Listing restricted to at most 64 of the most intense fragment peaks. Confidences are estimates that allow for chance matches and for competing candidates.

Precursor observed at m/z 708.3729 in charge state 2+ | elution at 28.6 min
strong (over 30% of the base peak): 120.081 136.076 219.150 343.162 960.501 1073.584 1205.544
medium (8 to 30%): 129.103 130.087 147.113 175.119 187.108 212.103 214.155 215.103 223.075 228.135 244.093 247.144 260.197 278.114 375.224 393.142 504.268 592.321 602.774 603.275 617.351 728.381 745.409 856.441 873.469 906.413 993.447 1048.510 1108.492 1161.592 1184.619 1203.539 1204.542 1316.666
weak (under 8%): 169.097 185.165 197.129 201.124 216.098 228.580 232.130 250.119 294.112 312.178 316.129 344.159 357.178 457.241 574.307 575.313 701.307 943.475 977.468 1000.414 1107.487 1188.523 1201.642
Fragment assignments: 129.103 = y1-H2O; 130.087 = y1-NH3; 147.113 = y1; 187.108 = a2; 201.124 = int(LS); 215.103 = b2; 216.098 = int(SQ); 244.093 = int(DQ); 260.197 = y2; 343.162 = b3; 344.159 = int(SQQ); 357.178 = int(DQL); 375.224 = y3; 457.241 = int(QLSQ); 504.268 = y4; 592.321 = y10-H2O++; 617.351 = y5; 728.381 = y6-NH3; 745.409 = y6; 856.441 = y7-NH3; 873.469 = y7; 943.475 = y8-NH3; 960.501 = y8; 1073.584 = y9; 1184.619 = y10-NH3; 1201.642 = y10; 1316.666 = y11
Peptide candidates:
1. VDQLSQQLEDLK	99%
Chemical formula: C60H102N16O23
Theoretical neutral mass: 1414.7304 Da
Mass error: +0.6 ppm
Cleavages seen: 11 of 11
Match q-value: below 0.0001
Observed mass: 1414.731 Da
Residues the ladder does not order: none
Another precursor seems to contribute: GHSTC[Carbamidomethyl]LSEGALSPDGTVLATASHDGYVK, 4+, precursor 708.34. Ions: 977.468 = y9; 1000.414 = b10; 1048.510 = y10; 1161.592 = y11

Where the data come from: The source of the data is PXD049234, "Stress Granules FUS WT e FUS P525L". The biological material was derived from Homo sapiens. Conditions of this sample: material: stress granule immunoprecipitate; genotype: FUS P525L; treatment: anti-GFP pull-down (GFP-G3BP1); stress: sodium arsenite 0.5 mM. The proteins were cleaved with trypsin. How were the spectra acquired? On Orbitrap Exploris 480, using HCD.